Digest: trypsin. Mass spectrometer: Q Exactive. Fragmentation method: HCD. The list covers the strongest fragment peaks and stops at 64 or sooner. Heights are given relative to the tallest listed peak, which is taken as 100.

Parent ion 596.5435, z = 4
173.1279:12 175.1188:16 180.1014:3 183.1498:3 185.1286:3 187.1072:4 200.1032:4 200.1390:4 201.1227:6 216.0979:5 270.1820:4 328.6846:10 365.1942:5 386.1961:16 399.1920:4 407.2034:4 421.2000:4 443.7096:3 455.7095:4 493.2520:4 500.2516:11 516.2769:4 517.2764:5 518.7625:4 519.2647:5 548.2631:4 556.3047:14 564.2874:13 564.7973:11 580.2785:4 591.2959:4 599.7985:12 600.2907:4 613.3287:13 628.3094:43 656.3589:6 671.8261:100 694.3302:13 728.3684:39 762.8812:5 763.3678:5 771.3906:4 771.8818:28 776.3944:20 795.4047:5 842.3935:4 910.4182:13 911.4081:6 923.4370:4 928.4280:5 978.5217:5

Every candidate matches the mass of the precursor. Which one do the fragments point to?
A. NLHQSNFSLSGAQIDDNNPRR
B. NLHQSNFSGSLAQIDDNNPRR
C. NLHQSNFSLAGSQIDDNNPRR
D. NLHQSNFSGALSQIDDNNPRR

Result: A, NLHQSNFSLSGAQIDDNNPRR. In terms of matched b and y ions, the counts are 19 for A, 17 for B, 17 for C and 16 for D.

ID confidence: confident, 99%
Peak identities: 173.1279 -> SL-CO internal, 175.1188 -> y(1), 200.1032 -> AQ internal, 200.1390 -> a(2), 201.1227 -> SL internal, 216.0979 -> QS internal, 328.6846 -> y(5)++, 365.1942 -> b(3), 386.1961 -> y(6)++, 421.2000 -> b(7)++, 443.7096 -> y(7)++, 455.7095 -> b(8)-H2O++, 493.2520 -> b(4), 500.2516 -> y(8)++, 564.2874 -> y(9)++, 580.2785 -> b(5), 599.7985 -> y(10)++, 628.3094 -> y(11)++, 656.3589 -> y(5), 671.8261 -> y(12)++, 694.3302 -> b(6), 728.3684 -> y(13)++, 762.8812 -> y(14)-H2O++, 763.3678 -> y(14)-NH3++, 771.3906 -> y(6), 771.8818 -> y(14)++, 910.4182 -> b(8)-H2O, 911.4081 -> b(8)-NH3, 928.4280 -> b(8)